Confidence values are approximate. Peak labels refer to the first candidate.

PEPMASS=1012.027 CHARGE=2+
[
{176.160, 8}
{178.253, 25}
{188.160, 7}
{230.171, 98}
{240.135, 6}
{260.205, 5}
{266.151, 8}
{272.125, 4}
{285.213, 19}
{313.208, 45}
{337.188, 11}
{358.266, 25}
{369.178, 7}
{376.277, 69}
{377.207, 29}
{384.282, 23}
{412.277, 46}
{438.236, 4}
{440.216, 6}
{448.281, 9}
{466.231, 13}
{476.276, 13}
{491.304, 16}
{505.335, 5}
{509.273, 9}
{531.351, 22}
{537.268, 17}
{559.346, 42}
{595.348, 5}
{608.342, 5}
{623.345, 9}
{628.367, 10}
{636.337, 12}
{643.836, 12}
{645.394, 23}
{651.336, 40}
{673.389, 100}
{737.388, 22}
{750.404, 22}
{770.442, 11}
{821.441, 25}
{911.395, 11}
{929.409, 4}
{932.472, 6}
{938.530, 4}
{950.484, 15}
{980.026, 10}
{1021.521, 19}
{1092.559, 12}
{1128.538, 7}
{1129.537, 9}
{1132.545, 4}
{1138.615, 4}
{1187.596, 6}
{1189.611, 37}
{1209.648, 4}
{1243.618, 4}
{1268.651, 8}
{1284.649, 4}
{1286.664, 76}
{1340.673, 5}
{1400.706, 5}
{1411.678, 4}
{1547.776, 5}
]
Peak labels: {"whole tag": 230.17, "PAA internal": 240.14, "PPA internal": 266.15, "AAE internal": 272.13, "PPAA internal": 337.19, "y1-H2O+": 358.27, "PAAE internal": 369.18, "y1+": 376.28, "b1+": 377.21, "b2-CH4SO+": 412.28, "PAAEA internal": 440.22, "a2+": 448.28, "PPAAE internal": 466.23, "b2+": 476.28, "y2+": 491.30, "PPAAEA internal": 537.27, "b3-CH4SO+": 559.35, "a3+": 595.35, "b3+": 623.35, "y10++": 643.84, "y3+": 651.34, "b4-CH4SO+": 673.39, "b4+": 737.39, "y4+": 750.40, "b5-CH4SO+": 770.44, "y5+": 821.44, "y6-H2O+": 932.47, "b7-CH4SO+": 938.53, "y6+": 950.48, "precursor-CH4SO++": 980.03, "y7+": 1021.52, "y8+": 1092.56, "b9-CH4SO+": 1138.62, "y9+": 1189.61, "b10-CH4SO+": 1209.65, "y10-H2O+": 1268.65, "y10+": 1286.66, "y11+": 1400.71, "y12+": 1547.78}
Top candidate: [TMT6plex]-M[Oxidation]VFNPPAAEAVC[Carbamidomethyl]DK[TMT6plex] (firm)
Modifications: a TMT 6/10/11-plex tag on the N-terminus, oxidation on M1, carbamidomethylation on C12 and a TMT 6/10/11-plex tag on K14
Chemical formula: C83[13C]8H145N19[15N]2O26S2
Intensity explained: 76%
Observed mass: 2022.039 Da
Specificity: one end was not made by the enzyme

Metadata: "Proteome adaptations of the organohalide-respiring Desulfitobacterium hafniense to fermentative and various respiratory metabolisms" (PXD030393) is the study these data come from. The sample comes from Desulfitobacterium hafniense DCB-2. Sample details: strain: DCB-2; material: cells; extract: OFF-Gel peptide fraction; fraction: 02. enzyme=trypsin. For these measurements the instrument was Orbitrap Fusion Lumos and fragmentation was done by HCD.